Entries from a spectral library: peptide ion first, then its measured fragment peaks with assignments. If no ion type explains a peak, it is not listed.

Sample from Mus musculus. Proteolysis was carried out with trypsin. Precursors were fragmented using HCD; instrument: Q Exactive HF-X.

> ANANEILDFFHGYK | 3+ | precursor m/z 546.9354
120.081, 62 immonium F
129.102, 33 y1-H2O
147.113, 25 y1
169.061, 43 b2-NH3
186.087, 100 b2
201.123, 22 internal LD-CO
216.099, 13 internal NE-CO
229.118, 22 internal LD
244.093, 30 internal NE
315.130, 29 internal ANE
354.138, 9 b4-NH3
357.177, 12 internal NEI
367.197, 25 y3
428.215, 6 internal ANEI
457.213, 9 y7^2+
483.185, 5 b5-NH3
486.245, 4 y4-H2O
504.255, 30 y4
513.755, 16 y8^2+
651.325, 18 y5
798.391, 29 y6
913.418, 45 y7
1008.485, 4 y8-H2O
1026.504, 51 y8
1139.590, 11 y9
Assignment confidence: very strong, 99%

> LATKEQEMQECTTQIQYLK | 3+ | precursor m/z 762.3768
157.133, 69 a2
185.128, 63 b2
230.114, 22 internal TQ
230.150, 24 internal TK
242.150, 18 internal QI
258.108, 36 internal EQ
260.106, 20 internal MQ
260.197, 35 y2
371.138, 8 internal QEM-H2O
389.146, 14 internal QEM
391.705, 8 b7-H2O^2+
400.710, 14 b7^2+
405.213, 19 internal IQY
423.260, 70 y3
466.230, 9 b8^2+
525.304, 11 b5-H2O
534.293, 28 y4-NH3
543.317, 16 b5
551.318, 70 y4
664.403, 73 y5
668.833, 16 y11-H2O^2+
671.375, 29 b6
747.329, 18 b13^2+
782.404, 18 b7-H2O
792.462, 54 y6
800.414, 87 b7
893.509, 72 y7
913.445, 17 b8-H2O
931.454, 56 b8
994.556, 70 y8
1042.493, 17 b9-NH3
1059.509, 24 b9
1097.565, 100 y9
1188.560, 9 b10
1208.595, 15 y10-H2O
1226.607, 75 y10
1337.641, 19 y11-NH3
1354.664, 21 y11
Assignment confidence: very strong, 99%

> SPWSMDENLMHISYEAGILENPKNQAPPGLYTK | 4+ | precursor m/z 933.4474
274.119, 6 internal WS
277.155, 3 internal LY
353.161, 6 b3-H2O
365.220, 8 internal PPGL
371.171, 31 b3
411.223, 18 y3
430.210, 4 a4
440.193, 10 b4-H2O
458.203, 15 b4
528.279, 5 internal PPGLY
539.295, 12 internal PKNQA
571.226, 6 b5-H2O
657.365, 20 y12^2+
664.771, 21 b11^2+
678.388, 14 y6
714.389, 12 y13^2+
721.310, 6 b12^2+
775.434, 100 y7
846.480, 19 y8
920.506, 18 y17^2+
1088.570, 27 y10
1120.872, 49 y30^3+
1202.138, 21 y22^2+
1270.662, 16 y23^2+
1313.721, 24 y12
1336.184, 9 y24^2+
1427.764, 10 y13
1528.655, 4 b13
1539.761, 4 y14-NH3
1556.785, 6 y14
1669.872, 6 y15
1691.711, 6 b14
Assignment confidence: strong, 90%

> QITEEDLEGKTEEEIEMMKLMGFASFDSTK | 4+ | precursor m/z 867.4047
241.081, 5 internal EE-H2O
242.150, 17 b2
243.132, 6 internal LE
248.160, 7 y2
259.092, 8 internal EE
260.142, 12 internal MK
325.187, 5 b3-H2O
326.170, 27 b3-NH3
335.192, 22 y3
360.140, 12 internal TEE
374.120, 5 internal EED
450.219, 11 y4
454.228, 5 b4-H2O
455.213, 11 b4-NH3
475.167, 13 internal TEED
583.271, 5 b5-H2O
584.256, 6 b5-NH3
597.287, 11 y5
666.335, 14 y12^2+
684.317, 29 y6
698.296, 15 b6-H2O
699.287, 15 b6-NH3
755.355, 32 y7
797.375, 12 y14^2+
862.901, 38 prec-H2O^4+
863.151, 50 prec-NH3^4+
863.402, 62 prec-NH3^4+ isotope
902.420, 24 y8
918.436, 22 y16^2+
959.446, 100 y9
1075.822, 32 y28^3+
1090.486, 83 y10
1112.005, 10 y19^2+
1162.535, 26 y20^2+
1203.572, 64 y11
1255.090, 15 y22^2+
1319.598, 7 y23^2+
1331.667, 21 y12
1462.707, 10 y13
1485.654, 4 b13-NH3
1593.749, 6 y14
1614.708, 6 b14-NH3
1722.790, 4 y15
Assignment confidence: very strong, 99%